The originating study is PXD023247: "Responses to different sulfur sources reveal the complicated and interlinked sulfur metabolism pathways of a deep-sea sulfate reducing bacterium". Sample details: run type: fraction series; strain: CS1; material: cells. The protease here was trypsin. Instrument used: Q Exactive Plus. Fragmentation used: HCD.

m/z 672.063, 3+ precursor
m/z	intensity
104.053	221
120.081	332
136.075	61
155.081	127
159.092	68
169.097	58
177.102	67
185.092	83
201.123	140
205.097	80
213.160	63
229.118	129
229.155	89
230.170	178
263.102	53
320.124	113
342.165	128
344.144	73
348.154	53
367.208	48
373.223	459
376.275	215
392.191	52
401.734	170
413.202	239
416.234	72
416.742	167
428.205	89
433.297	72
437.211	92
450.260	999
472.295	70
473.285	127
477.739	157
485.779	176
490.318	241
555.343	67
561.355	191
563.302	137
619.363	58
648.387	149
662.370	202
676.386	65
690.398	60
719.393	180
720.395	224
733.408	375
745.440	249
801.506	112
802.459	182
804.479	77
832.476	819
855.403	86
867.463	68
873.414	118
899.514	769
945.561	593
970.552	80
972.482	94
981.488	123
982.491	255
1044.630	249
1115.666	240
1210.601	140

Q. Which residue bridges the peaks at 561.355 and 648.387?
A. A gap of 87.032 fits serine (S), residue mass 87.032.

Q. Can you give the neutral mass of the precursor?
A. Subtract 1.00728 from the m/z and multiply the result by 3: 2013.167 Da.

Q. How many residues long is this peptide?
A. It has 16 residues.

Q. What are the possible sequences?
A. (+229.16)-LEGFGVLVAPGPSANK(+229.16)
Confidence: high, 99%

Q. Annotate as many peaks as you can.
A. 120.081 -> immonium F, 155.081 -> int. PG, 169.097 -> int. AP, 177.102 -> int. GF-28, 185.092 -> int. PS, 205.097 -> int. GF, 213.160 -> int. VL, 230.170 -> whole tag, 373.223 -> y5^2, 376.275 -> y1, 401.734 -> y6^2, 450.260 -> y7^2, 472.295 -> b2, 485.779 -> y8^2, 490.318 -> y2, 561.355 -> y3, 648.387 -> y4, 676.386 -> b4, 733.408 -> b5, 745.440 -> y5, 802.459 -> y6, 804.479 -> a6, 832.476 -> b6, 899.514 -> y7, 945.561 -> b7, 970.552 -> y8, 1044.630 -> b8, 1115.666 -> b9

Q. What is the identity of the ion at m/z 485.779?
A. It is y8^2 at m/z 485.779: the last 8 residues (APGPSANK), charge 2+.

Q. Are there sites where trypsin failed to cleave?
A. There are none.

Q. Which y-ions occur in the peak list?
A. y1, y2, y3, y4, y5, y6, y7 and y8.

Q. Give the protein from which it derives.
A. Amino acid dehydrogenase (E8L03_17190, A0ABX6NIS7), residues 862 to 877; it is shared, with other genes numbering 1.